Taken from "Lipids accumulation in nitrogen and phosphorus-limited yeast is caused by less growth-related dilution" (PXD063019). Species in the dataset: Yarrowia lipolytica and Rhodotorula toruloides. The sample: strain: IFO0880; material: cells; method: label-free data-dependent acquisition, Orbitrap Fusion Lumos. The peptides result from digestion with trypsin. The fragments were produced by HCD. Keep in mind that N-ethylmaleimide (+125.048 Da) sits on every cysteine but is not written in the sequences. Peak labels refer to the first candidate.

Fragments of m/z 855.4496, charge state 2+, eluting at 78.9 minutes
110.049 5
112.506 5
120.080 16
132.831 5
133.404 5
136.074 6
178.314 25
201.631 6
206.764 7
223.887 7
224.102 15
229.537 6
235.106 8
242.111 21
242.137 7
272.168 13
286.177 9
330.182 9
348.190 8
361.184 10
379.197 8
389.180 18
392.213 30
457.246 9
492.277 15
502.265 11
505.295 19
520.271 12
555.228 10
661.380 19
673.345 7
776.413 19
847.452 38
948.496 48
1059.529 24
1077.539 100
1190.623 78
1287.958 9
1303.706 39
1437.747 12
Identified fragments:
mz,ion
392.213,y4
505.295,y5
661.380,y7
776.413,y8
847.452,y9
948.496,y10
1077.539,y11
1190.623,y12
1303.706,y13
520.271,b5
1059.529,y11-H2O
242.111,b3-H2O
389.180,b4-H2O
502.265,b5-H2O
492.277,a5
235.106,int SF
330.182,int SFL-H2O
348.190,int SFL
120.080,Imm-F
Possible identities:
* ATSFLIETADGVISGTK, 99%
Mods: none
Formula: C75H124N18O27
Calculated monoisotopic mass: 1708.8883 Da
Precursor mass error: -2.2 ppm
Intensity explained: 74%
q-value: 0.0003